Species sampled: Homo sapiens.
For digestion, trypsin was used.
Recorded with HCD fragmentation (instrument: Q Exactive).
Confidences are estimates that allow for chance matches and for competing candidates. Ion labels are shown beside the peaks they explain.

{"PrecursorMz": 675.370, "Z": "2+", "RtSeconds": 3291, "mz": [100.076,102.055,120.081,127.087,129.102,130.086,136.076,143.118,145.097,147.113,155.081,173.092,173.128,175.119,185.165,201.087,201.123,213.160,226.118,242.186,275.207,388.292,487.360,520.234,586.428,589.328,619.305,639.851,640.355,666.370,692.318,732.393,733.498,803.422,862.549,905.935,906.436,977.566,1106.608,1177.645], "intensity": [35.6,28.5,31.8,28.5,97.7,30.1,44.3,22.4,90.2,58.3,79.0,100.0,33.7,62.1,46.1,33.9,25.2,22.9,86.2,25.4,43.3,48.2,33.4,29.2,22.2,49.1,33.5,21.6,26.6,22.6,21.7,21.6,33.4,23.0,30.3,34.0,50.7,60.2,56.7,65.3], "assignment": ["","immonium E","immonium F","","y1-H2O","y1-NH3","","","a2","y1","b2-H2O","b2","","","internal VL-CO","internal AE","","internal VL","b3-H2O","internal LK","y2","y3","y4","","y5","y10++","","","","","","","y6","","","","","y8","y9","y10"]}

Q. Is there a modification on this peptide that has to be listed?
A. Yes: deamidation on N5.

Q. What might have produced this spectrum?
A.
1. TAAEN(+0.98)EFVVLKK, 0.98

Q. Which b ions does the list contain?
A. b2.

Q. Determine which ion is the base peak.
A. For m/z 173.092, the assignment is b2: the first 2 residues (TA), charge 1+.

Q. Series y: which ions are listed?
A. y1, y2, y3, y4, y5, y6, y8, y9 and y10.

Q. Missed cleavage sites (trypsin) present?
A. The count is 1, after K11.